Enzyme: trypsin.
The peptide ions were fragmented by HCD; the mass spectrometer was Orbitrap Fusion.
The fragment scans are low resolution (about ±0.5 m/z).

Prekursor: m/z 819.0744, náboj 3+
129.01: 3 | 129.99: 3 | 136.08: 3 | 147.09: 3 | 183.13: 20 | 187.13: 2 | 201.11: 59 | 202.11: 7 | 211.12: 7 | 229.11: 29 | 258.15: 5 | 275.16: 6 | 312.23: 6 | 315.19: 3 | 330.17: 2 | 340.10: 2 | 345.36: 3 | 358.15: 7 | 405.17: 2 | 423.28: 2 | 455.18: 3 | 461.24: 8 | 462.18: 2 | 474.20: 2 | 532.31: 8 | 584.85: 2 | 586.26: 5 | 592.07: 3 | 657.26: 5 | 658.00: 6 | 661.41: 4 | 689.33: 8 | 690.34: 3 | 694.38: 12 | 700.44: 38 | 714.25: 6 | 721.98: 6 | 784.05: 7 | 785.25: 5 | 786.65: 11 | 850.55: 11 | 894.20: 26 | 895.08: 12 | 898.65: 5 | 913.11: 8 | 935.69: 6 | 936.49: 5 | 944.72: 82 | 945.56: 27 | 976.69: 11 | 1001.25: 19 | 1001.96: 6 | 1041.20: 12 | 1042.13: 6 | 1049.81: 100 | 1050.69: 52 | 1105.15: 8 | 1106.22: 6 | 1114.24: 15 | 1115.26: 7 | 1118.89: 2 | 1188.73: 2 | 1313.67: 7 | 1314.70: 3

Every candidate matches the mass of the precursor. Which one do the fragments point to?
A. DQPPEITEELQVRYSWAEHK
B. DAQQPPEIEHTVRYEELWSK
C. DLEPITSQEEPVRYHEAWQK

DLEPITSQEEPVRYHEAWQK, choice C. Matched b and y ions per candidate: 3 for A, 3 for B and 18 for C.

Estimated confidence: 90%
Fragment matches:
  1049.81 y17 2+
  944.72 y15 2+
  201.11 a2
  700.44 y17 3+
  229.11 b2
  894.20 y14 2+
  1001.25 y16 2+
  1114.24 y18 2+
  694.38 y17-H2O 3+ or y17-NH3 3+
  786.65 y12 2+
  850.55 y13 2+
  1105.15 y18-H2O 2+
  461.24 y3
  532.31 y4
  358.15 b3
  211.12 b2-H2O
  1313.67 y10
  275.16 y2
  258.15 y2-NH3
  657.26 y10 2+
  661.41 y5
  1314.70 y10 isotope
  136.08 Y immonium
  455.18 b4
  147.09 y1
  462.18 y3 isotope
  340.10 b3-H2O
  330.17 a3